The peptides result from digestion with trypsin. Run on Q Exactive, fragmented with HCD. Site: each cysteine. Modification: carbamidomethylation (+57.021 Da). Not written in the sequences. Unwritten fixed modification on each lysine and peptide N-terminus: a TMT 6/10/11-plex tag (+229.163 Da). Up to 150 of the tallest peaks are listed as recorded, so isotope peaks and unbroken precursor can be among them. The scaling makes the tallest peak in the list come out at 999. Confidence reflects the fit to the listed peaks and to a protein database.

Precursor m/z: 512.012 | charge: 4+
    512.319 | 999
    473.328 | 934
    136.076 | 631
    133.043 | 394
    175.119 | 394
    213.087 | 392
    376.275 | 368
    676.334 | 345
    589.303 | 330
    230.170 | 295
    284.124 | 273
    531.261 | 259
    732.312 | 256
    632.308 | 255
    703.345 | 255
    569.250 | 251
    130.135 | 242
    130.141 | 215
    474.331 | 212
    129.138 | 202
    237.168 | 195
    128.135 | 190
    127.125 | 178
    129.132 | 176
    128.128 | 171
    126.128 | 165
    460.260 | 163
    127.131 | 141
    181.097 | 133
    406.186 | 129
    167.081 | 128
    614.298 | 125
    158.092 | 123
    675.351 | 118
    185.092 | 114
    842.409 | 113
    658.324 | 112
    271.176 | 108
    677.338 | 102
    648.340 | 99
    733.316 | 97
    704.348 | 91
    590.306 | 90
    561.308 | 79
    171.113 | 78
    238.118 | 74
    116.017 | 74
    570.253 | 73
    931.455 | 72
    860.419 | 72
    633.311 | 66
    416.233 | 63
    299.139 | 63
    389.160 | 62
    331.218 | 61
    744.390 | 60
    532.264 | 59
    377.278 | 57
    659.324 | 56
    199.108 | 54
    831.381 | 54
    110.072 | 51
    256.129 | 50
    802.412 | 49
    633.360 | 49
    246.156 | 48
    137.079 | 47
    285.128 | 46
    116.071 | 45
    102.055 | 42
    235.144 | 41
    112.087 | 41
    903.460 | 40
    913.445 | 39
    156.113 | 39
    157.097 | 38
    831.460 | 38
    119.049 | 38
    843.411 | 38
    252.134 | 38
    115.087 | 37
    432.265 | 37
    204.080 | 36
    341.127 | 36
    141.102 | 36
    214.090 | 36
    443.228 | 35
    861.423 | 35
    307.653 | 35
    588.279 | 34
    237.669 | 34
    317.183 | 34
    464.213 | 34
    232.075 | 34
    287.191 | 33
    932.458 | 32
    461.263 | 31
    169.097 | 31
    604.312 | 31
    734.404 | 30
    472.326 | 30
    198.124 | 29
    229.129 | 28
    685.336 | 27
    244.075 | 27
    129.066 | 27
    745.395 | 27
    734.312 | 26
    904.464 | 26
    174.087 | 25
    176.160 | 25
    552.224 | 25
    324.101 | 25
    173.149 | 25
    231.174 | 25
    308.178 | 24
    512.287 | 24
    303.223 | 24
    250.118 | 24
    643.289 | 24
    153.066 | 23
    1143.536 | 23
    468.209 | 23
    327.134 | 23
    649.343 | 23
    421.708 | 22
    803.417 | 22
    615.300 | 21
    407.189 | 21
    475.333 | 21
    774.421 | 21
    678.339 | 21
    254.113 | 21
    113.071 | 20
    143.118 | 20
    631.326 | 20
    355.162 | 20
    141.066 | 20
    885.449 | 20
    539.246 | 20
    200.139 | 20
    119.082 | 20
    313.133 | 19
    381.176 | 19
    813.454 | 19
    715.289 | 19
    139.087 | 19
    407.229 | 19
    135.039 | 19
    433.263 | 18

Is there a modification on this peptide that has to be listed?
No.

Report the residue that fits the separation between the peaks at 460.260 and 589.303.
For a gap of 129.043, the match is glutamate (E), with residue mass 129.043.

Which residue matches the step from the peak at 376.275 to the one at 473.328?
That is a gap of 97.053, so it matches proline (P) (residue mass 97.053).

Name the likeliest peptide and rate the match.
TEESPSAPDAPTCPK
Match confidence: 99%

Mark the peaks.
376.28 → y1
473.33 → y2
237.17 → y2^2
633.36 → y3
317.18 → y3^2
734.40 → y4
831.46 → y5
416.23 → y5^2
331.22 → b1
460.26 → b2
589.30 → b3
676.33 → b4
860.42 → b6
931.46 → b7
1143.54 → b9
813.45 → y5-H2O
407.23 → y5-H2O^2
658.32 → b4-H2O
842.41 → b6-H2O
913.45 → b7-H2O
303.22 → a1
432.27 → a2
561.31 → a3
648.34 → a4
903.46 → a7
238.12 → int PSA-H2O
256.13 → int PSA
284.12 → int APD
355.16 → int APDA
381.18 → int PDAP
468.21 → int PSAPD
539.25 → int PSAPDA
102.06 → E immonium
133.04 → C(cam) immonium
230.17 → whole tag
126.13 → reporter ion
127.13 → reporter ion
127.13 → reporter ion
128.13 → reporter ion
128.14 → reporter ion
129.13 → reporter ion
129.14 → reporter ion
130.14 → reporter ion
130.14 → reporter ion
231.17 → whole tag 13C
237.67 → y2^2 13C
285.13 → int APD 13C
377.28 → y1 13C
461.26 → b2 13C
474.33 → y2 13C
475.33 → y2 13C2
590.31 → b3 13C
649.34 → a4 13C
659.32 → b4-H2O 13C
677.34 → b4 13C
678.34 → b4 13C2
843.41 → b6-H2O 13C
861.42 → b6 13C
904.46 → a7 13C
932.46 → b7 13C

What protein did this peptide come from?
Procollagen C-endopeptidase enhancer 1 (PCOLCE, Q15113), residues 306 to 320.

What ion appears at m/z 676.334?
Ion: b4. m/z: 676.334. Corresponds to the first 4 residues (TEES), charge 1+.

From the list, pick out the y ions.
y1, y2, y3, y4 and y5.

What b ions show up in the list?
b1, b2, b3, b4, b6, b7 and b9.